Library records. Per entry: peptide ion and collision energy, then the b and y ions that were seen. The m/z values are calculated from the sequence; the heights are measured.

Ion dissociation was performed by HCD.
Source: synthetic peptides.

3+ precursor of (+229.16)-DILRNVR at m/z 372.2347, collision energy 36
175.119 600 (y1); 272.669 50 (y4(2+)); 274.187 140 (y2)
329.211 100 (y5(2+)); 345.197 1000 (b1); 364.237 310 (b4(2+))
385.753 770 (y6(2+)); 388.230 340 (y3); 421.258 260 (b5(2+))
458.281 600 (b2); 470.793 50 (b6(2+)); 571.365 130 (b3)

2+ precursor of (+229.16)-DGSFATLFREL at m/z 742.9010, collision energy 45
132.102 100 (y1); 345.197 650 (b1); 402.219 210 (b2)
417.246 190 (y3); 489.251 690 (b3); 564.314 210 (y4)
612.832 120 (b9(2+)); 636.319 950 (b4); 677.398 70 (y5)
707.356 1000 (b5); 778.446 70 (y6); 808.404 850 (b6)
849.483 100 (y7); 921.488 260 (b7); 1068.556 70 (b8)
1140.605 480 (y10)

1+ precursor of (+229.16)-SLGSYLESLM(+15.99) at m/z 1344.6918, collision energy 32
166.053 30 (y1); 279.137 10 (y2); 317.202 150 (b1)
366.169 10 (y3); 430.286 200 (b2); 487.308 150 (b3)
574.340 370 (b4); 608.296 10 (y5); 737.403 700 (b5)
850.487 670 (b6); 979.530 1000 (b7); 1066.562 750 (b8)
1179.646 320 (b9)

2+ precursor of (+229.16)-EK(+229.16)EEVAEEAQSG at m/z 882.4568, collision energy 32
163.071 20 (y2); 291.130 80 (y3); 359.213 30 (b1)
362.167 20 (y4); 572.834 180 (b6(2+)); 637.356 450 (b7(2+))
701.877 1000 (b8(2+)); 716.471 20 (b2); 737.396 900 (b9(2+))
801.425 850 (b10(2+)); 844.941 230 (b11(2+)); 974.556 80 (b4)
1073.624 90 (b5); 1144.661 90 (b6); 1273.704 100 (b7)
1402.747 150 (b8); 1405.701 10 (y11); 1473.784 130 (b9)

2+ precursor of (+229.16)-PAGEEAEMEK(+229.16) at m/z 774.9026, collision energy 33
376.276 1000 (y1); 398.260 490 (b2); 455.282 280 (b3)
505.318 220 (y2); 584.324 350 (b4); 636.359 470 (y3)
713.367 400 (b5); 765.401 460 (y4); 784.404 260 (b6)
836.439 380 (y5); 913.446 510 (b7); 965.481 360 (y6)
1044.487 200 (b8); 1151.545 260 (y8); 1173.530 300 (b9)